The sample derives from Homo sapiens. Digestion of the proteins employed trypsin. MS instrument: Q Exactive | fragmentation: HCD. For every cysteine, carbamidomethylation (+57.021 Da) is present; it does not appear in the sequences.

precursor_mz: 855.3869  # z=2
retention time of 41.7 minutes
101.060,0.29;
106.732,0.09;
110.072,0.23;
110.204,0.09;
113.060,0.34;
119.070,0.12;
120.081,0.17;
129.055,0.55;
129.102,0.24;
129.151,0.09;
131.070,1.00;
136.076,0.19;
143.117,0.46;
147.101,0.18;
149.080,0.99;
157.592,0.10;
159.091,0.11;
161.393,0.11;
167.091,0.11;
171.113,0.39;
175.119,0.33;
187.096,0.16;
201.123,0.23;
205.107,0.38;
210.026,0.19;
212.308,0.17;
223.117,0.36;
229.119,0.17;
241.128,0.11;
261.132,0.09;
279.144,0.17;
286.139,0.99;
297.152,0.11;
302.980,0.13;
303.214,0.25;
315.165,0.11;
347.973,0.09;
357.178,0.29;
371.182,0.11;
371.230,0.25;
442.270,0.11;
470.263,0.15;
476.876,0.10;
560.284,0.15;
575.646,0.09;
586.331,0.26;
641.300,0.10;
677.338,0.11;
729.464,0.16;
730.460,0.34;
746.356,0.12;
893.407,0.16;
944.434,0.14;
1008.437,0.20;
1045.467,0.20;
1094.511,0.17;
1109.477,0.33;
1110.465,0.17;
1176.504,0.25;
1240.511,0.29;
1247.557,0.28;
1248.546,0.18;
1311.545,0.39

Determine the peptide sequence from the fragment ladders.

Precursor m/z 855.3869 at 2+ works out to 1708.759 Da neutral mass.

The y ladder begins at 19.018 (water plus a proton) and is read from the C-terminus:
y1 175.119: +156.101 = R
y2 303.214: +128.095 = K
y? 586.331: +283.117 = a mass that would fit P + W
y? 746.356: +160.025 = C(+57.02)
y? 893.407: +147.051 = M(+15.99)
y? 1008.437: +115.030 = D
y? 1109.477: +101.040 = T
y? 1240.511: +131.034 = M
y? 1311.545: +71.034 = A
Gap between the last y ion and the whole peptide (MH+): 398.22 = a stretch of undetermined residues

From the N-terminus, the b series, with one proton (1.007) as its origin:
b2 171.113: +170.106 = a mass that would fit A + V, or G + L/I
b3 286.139: +115.026 = D
b5 470.263: +184.124 = a mass that would fit A + L/I

Joining the ladders at b 286.139 and y 1311.545: 113.09 = L/I

These singly charged ions give only part of the sequence: {170.106}DLAMTDM(ox)C{283.117}KR. Read L as L or I.

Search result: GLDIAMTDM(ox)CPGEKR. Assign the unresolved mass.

The gap of 170.106 is GL, calculated 170.106.
The gap of 283.117 is PGE, calculated 283.117.
Its calculated mass is 1708.758 Da, and the precursor gives 1708.759.

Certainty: secure
Fragment ions:
m/z 143.12: a2
m/z 171.11: b2
m/z 175.12: y1
m/z 286.14: b3
m/z 303.21: y2
m/z 315.17: internal-GEK
m/z 470.26: b5
m/z 586.33: y5
m/z 746.36: y6
m/z 893.41: y7
m/z 1008.44: y8
m/z 1045.47: y9-CH4SO
m/z 1109.48: y9
m/z 1240.51: y10
m/z 1247.56: y11-CH4SO
m/z 1311.55: y11